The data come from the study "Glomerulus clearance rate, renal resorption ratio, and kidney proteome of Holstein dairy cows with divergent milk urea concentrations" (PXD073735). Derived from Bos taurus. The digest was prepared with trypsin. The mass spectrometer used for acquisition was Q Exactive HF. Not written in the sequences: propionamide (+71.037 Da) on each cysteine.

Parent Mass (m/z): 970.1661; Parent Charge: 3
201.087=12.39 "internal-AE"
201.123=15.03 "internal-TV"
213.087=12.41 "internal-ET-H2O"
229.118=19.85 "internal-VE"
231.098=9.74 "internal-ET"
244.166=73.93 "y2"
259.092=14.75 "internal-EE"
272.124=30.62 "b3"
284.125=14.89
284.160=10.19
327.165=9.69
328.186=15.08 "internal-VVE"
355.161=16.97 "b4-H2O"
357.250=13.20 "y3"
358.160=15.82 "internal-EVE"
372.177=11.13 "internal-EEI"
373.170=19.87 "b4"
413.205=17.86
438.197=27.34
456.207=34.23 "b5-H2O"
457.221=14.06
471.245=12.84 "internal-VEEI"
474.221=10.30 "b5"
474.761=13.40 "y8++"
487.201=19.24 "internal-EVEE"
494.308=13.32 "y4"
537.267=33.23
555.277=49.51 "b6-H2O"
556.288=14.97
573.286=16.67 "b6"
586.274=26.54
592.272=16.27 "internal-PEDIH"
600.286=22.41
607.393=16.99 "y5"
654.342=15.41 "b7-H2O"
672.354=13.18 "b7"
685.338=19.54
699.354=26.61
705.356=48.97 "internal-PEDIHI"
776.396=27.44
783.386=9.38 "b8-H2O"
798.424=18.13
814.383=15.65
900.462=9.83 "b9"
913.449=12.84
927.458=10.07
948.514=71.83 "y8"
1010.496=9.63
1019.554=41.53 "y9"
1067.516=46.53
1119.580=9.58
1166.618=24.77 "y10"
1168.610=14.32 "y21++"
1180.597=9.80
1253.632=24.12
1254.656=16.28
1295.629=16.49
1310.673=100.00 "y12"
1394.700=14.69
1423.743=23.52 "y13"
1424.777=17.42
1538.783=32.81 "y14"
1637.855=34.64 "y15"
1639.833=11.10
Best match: AAETTVVEVEEIVDIGSFAPEDIHIPK (almost certain)
Modified residues: none; Formula: C130H206N30O45; Calculated monoisotopic mass: 2907.4753 Da; Mass error: +0.4 ppm; Matched intensity: 65%; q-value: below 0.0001; Source protein: Succinyl-CoA:3-ketoacid-coenzyme A transferase (OXCT1, A0A3Q1LIX4); Protein positions: 237-263; Taxon: Bos taurus